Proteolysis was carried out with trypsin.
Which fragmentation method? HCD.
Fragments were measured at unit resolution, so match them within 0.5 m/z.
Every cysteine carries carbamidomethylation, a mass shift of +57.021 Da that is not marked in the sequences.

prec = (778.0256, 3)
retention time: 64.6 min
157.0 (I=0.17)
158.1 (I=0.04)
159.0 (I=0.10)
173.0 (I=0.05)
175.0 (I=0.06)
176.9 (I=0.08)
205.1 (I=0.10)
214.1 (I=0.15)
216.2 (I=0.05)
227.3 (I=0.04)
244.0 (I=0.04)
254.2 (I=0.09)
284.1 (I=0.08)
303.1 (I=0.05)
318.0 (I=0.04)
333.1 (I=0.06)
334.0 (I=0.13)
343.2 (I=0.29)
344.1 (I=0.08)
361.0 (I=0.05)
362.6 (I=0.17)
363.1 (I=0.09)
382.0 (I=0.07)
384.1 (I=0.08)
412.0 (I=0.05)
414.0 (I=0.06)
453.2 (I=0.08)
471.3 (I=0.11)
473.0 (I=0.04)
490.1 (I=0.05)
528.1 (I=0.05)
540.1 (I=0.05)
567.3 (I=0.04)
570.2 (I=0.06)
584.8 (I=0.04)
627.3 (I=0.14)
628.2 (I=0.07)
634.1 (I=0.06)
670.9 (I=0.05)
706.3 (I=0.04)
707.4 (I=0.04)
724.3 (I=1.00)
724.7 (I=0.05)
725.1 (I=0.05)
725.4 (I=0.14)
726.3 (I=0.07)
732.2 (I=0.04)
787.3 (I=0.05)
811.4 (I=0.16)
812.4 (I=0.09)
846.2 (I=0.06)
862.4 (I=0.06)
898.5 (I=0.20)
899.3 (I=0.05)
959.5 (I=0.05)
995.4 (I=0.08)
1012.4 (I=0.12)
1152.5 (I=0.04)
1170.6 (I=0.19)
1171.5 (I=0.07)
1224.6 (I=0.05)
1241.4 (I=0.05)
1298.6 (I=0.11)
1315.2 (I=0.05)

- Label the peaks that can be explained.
  175.0 -> y1 +R, 343.2 -> y3 +PA, 471.3 -> y4 +Q, 570.2 -> y5 +V, 627.3 -> y6 +G, 724.3 -> y7 +P, 362.6 -> y7++, 811.4 -> y8 +S, 898.5 -> y9 +S, 1012.4 -> y10 +N, 1170.6 -> y12 +GT, 1241.4 -> y13 +A, 1298.6 -> y14 +G, 157.0 -> b1 +(carb)-I, 214.1 -> b2 +G, 361.0 -> b3 +F, 490.1 -> b4 +E, 453.2 -> y4-H2O, 1224.6 -> y13-NH3, 333.1 -> a3, 995.4 -> b19++ or y10-NH3, 159.0 -> imm. W, 628.2 -> y6 iso1, 812.4 -> y8 iso1, 899.3 -> y9 iso1, 1171.5 -> y12 iso1

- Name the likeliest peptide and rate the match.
  (carb)-IGFEWNEDGAGTNSSPGVQPAR, probability 85%

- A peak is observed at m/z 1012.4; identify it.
  Peak at m/z 1012.4, assigned y10: the last 10 residues (NSSPGVQPAR), charge 1+.

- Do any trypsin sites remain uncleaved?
  Zero.

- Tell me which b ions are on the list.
  b1, b2, b3 and b4.

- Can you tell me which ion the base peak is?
  The ion observed at m/z 724.3 is y7. It represents the last 7 residues (PGVQPAR), charge 1+.